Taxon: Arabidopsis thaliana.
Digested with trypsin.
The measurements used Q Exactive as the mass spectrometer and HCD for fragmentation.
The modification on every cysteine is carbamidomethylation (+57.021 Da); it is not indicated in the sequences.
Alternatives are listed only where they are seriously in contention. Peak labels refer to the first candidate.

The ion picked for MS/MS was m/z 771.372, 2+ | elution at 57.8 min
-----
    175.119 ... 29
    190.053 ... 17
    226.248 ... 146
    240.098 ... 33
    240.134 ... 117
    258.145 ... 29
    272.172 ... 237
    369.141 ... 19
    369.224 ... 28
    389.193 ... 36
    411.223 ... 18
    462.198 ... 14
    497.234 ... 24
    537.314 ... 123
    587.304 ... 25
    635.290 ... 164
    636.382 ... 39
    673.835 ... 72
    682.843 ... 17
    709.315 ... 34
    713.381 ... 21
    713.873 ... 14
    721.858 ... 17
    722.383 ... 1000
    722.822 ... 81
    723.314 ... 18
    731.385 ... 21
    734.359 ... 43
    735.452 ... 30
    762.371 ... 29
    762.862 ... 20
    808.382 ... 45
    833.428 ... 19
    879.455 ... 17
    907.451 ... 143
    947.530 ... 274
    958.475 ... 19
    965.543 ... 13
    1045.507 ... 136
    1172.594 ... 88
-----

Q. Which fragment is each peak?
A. 722.383 (p-H3PO4 2+), 947.530 (y_9-H3PO4), 272.172 (y_2), 635.290 (y_5), 907.451 (b_8), 1045.507 (y_9), 537.314 (y_5-H3PO4), 240.134 (internal EK-H2O), 1172.594 (b_11-H3PO4), 808.382 (b_7), 734.359 (y_6), 636.382 (y_6-H3PO4), 709.315 (b_6), 240.098 (b_2), 735.452 (y_7-H3PO4), 762.371 (p-H2O 2+), 258.145 (internal EK), 175.119 (y_1), 587.304 (y_10 2+), 497.234 (b_4), 762.862 (p-NH3 2+), 833.428 (y_7), 369.141 (b_3), 411.223 (internal PDVV), 879.455 (a_8)

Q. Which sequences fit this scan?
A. (pyro)-QQEKPDVVPVS(ph)PR
Est. probability: 0.99

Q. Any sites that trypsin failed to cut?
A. Zero.

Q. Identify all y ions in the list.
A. y1, y2, y5, y6, y7, y9 and y10.

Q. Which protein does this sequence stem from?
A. ADP-ribosylation factor GTPase-activating protein AGD10 (AGD10, O82171), residues 163 to 175; the same sequence is also encoded elsewhere (other genes: 1).